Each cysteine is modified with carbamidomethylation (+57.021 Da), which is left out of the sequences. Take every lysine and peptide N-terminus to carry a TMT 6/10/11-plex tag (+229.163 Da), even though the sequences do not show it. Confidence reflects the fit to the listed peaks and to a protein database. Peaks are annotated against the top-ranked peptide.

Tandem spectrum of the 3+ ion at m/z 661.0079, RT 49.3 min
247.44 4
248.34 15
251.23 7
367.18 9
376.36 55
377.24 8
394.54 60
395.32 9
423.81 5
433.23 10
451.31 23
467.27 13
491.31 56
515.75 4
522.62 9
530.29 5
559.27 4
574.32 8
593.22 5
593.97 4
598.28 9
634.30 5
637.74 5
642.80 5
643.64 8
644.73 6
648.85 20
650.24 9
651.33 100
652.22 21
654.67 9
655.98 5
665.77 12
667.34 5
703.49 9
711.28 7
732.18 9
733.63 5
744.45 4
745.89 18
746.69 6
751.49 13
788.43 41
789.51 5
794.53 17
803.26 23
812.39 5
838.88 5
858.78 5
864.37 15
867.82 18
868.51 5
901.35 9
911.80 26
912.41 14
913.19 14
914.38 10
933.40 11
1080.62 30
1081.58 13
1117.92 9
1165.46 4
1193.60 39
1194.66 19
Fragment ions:
- y1, 376.36
- y2, 491.31
- y3, 651.33
- y4, 788.43
- y4++, 394.54
- y5, 901.35
- y5++, 451.31
- y6++, 515.75
- y7++, 559.27
- b5, 751.49
- b6, 864.37
- b6++, 433.23
- b8, 1080.62
- b9, 1193.60
- b10++, 665.77
- b11++, 745.89
- b12++, 803.26
- y3-NH3, 634.30
- b6-H2O++, 423.81
- b7-H2O++, 467.27
- b12-H2O++, 794.53
- y1 isotope, 377.24
- y3 isotope, 652.22
- y4 isotope, 789.51
- b8 isotope, 1081.58
- b9 isotope, 1194.66
Leading candidate: GTFSQ[Deamidated]LSELHCDK (strong)
Modified residues: deamidation on Q5; Formula: C80[13C]8H139N19[15N]2O28S; Precursor mass error: -0.5 ppm; Matched intensity: 66%; Bonds covered: 8 of 12

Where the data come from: Species listed for the study: Homo sapiens and Mus musculus. Conditions of this sample: material: sorted blood reticulocytes; method: TMT multiplexed, SPS-MS3 with FAIMS; fraction: BPRP fraction 01. Enzyme used for proteolysis: trypsin. Precursors were fragmented using CID. Fragment masses are of low resolution, good to about 0.5 m/z.